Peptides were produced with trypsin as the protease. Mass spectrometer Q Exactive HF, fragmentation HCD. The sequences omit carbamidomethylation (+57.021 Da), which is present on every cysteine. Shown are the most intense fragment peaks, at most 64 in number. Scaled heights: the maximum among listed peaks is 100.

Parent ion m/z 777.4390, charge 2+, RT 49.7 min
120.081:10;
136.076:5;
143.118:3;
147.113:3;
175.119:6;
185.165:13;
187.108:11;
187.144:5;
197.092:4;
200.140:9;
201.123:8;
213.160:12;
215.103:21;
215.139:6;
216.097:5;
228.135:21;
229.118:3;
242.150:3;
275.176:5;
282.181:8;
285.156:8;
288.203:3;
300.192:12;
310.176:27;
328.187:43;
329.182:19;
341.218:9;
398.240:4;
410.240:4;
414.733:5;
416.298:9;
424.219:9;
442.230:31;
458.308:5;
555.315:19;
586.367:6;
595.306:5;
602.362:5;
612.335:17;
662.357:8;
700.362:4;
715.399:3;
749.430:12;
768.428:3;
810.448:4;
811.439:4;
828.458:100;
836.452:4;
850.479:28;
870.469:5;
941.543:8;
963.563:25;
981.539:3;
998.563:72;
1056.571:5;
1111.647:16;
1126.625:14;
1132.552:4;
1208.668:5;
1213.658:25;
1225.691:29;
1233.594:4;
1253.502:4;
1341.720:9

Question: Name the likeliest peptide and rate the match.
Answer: VLQSYLTYQAVLR
ID confidence: 0.99
Competing matches: nothing close

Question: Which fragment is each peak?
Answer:
136.076	Imm-Y
175.119	y1
185.165	a2
213.160	b2
288.203	y2
329.182	internal-LQS
341.218	b3
410.240	b4-H2O
458.308	y4
586.367	y5
662.357	y11-H2O²⁺
749.430	y6
768.428	prec-H2O²⁺
850.479	y7
963.563	y8
1126.625	y9
1213.658	y10
1341.720	y11

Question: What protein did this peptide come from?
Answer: RuBisCO chaperone RbcX (rbcX, Q55670), residues 15 to 27.

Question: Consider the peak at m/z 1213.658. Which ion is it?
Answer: The identity of the m/z 1213.658 peak is y10: the last 10 residues (SYLTYQAVLR), charge 1+.

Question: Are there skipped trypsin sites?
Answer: Zero.